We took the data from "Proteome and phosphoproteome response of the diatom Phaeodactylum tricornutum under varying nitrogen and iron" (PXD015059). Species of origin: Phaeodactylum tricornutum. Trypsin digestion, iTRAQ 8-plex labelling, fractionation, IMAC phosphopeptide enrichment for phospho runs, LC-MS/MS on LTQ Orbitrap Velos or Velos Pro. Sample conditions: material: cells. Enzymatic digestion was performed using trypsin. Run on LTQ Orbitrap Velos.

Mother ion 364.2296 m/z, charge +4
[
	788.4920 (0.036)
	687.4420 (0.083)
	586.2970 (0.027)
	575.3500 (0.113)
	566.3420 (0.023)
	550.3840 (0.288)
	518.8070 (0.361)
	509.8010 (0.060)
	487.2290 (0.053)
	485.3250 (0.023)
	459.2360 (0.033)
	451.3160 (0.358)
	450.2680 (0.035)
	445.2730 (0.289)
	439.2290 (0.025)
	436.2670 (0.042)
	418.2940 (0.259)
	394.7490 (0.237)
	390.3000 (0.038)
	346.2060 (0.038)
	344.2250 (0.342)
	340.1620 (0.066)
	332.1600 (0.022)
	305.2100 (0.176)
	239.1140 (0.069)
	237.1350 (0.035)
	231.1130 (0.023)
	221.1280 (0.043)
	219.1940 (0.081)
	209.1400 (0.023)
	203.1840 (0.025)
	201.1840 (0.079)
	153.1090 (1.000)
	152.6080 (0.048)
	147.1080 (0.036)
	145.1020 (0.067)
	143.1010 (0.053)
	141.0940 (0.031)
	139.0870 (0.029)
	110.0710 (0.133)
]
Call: (+304.21)-LFTTHVK(+304.21) (0.99)
Modified residues: an iTRAQ 8-plex tag on the N-terminus and an iTRAQ 8-plex tag on K7; Formula: C54[13C]14H112N16[15N]2O16; Monoisotopic mass: 1452.8914 Da; Matched intensity: 63%; Bond coverage: 6 of 6; Taxon: Phaeodactylum tricornutum; Neutral mass: 1452.889 Da; Stretches of unproven order: none
Annotation: 110.07 (immonium H); 209.14 (int HV-CO); 237.14 (int HV); 239.11 (int TH); 305.21 (tag ion); 340.16 (int TTH); 344.23 (y3^2); 346.21 (y6^3); 390.30 (a1); 394.75 (y4^2); 418.29 (b1); 436.27 (y5-H2O^2); 439.23 (int TTHV); 445.27 (y5^2); 451.32 (y1); 487.23 (int FTTH); 509.80 (y6-H2O^2); 518.81 (y6^2); 550.38 (y2); 687.44 (y3); 788.49 (y4)